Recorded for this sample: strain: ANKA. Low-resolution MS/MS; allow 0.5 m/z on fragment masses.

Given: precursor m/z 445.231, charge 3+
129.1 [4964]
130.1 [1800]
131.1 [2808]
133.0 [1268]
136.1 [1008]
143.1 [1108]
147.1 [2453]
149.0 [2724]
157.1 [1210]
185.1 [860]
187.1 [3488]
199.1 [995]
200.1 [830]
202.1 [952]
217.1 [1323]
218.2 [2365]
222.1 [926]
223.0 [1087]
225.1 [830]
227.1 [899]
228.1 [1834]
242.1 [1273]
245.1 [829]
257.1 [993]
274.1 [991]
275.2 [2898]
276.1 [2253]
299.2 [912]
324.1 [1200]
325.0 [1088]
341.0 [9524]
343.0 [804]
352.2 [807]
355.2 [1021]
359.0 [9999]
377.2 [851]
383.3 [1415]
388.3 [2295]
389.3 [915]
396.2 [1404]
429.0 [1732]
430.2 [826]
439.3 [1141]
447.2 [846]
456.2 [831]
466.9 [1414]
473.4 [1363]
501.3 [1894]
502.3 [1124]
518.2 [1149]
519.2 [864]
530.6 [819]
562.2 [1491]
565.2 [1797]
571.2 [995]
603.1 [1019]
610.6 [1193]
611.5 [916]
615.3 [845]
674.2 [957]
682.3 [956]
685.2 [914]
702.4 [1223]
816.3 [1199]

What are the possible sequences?
LC(cam)DENSNIIKK (prob. 99%)

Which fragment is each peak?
{"129.1": "y1-H2O", "275.2": "y2", "147.1": "y1", "388.3": "y3", "501.3": "y4", "473.4": "y8++", "702.4": "y6", "518.2": "b4", "274.1": "b2"}

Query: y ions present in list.
y1, y2, y3, y4, y6 and y8.

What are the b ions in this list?
b2 and b4.

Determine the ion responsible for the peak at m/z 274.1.
The peak at m/z 274.1 comes from b2, that is, the first 2 residues (LC), charge 1+.